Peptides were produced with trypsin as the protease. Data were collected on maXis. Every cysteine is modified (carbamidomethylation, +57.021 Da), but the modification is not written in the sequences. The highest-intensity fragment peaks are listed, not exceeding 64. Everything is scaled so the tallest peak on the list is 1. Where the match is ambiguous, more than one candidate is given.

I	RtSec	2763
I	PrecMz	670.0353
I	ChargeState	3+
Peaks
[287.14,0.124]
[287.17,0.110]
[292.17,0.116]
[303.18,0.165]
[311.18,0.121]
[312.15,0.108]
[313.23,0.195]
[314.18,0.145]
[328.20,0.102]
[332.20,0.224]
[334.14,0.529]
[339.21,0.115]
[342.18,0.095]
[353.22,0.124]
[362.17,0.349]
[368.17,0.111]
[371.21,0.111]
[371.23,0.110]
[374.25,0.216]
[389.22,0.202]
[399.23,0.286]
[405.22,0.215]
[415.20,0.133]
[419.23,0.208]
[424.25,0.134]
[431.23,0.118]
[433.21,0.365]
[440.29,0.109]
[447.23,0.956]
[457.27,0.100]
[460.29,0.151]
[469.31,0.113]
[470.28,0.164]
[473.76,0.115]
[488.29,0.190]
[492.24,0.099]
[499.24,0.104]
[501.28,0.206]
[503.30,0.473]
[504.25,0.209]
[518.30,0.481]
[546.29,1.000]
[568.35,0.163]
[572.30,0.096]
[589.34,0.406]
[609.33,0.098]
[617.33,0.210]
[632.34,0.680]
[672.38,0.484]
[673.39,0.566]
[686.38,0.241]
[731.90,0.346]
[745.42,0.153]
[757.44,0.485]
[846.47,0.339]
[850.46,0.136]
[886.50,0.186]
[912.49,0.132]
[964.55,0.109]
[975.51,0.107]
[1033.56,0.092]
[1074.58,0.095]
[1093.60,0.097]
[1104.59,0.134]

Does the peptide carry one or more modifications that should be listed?
None to report.

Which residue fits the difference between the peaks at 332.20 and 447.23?
Difference 115.03, in line with aspartate (D) (residue mass 115.03).

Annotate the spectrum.
ion	m/z
y3	374.25
y4	503.30
y5	632.34
y6	745.42
y7	846.47
y8	975.51
y9	1074.58
y12(2+)	731.90
y15(2+)	912.49
b3	332.20
b4	447.23
b5	546.29
a4	419.23
a5	518.30
AFD internal	334.14
FDV internal	362.17
PYK internal	389.22
AFDV internal	433.21
VPYK internal	488.29
PYKVE internal	617.33

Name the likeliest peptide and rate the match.
* LAFDVPYKVETLEEAKR 99%